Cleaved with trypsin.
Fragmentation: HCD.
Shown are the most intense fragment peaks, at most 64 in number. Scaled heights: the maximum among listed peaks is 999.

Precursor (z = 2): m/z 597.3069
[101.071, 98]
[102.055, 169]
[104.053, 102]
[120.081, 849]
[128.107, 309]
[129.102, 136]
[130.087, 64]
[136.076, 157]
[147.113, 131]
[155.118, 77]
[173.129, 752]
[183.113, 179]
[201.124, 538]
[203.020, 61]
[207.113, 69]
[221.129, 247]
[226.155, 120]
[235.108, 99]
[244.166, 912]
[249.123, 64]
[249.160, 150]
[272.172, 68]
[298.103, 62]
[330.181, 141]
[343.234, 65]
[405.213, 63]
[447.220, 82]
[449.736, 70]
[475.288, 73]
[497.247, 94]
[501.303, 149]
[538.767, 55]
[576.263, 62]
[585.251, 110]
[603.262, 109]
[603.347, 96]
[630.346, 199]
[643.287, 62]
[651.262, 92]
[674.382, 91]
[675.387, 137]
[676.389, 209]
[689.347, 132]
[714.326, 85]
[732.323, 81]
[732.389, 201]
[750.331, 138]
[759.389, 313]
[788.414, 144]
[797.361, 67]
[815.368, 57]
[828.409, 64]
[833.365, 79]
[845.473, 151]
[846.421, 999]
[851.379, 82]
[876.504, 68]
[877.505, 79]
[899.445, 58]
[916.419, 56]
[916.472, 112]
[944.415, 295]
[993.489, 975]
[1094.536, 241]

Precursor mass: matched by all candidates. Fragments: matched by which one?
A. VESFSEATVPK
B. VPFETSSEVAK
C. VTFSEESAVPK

The answer is VTFSEESAVPK, option C. Match counts for b and y ions: 6 for A, 2 for B and 12 for C.

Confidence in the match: 99%
Peak annotations: 846.421 y8, 993.489 y9, 244.166 y2, 120.081 imm F, 173.129 a2, 201.124 b2, 759.389 y7, 221.129 int(TF-CO), 1094.536 y10, 630.346 y6, 183.113 b2-H2O, 102.055 imm E, 501.303 y5, 330.181 b3-H2O, 129.102 y1-H2O, 147.113 y1, 226.155 y2-H2O, 235.108 int(FS), 497.247 y9 2+, 851.379 b8, 833.365 b8-H2O, 207.113 int(FS-CO), 343.234 y3, 130.087 y1-NH3, 828.409 y8-H2O, 249.123 int(TF), 538.767 y10-H2O 2+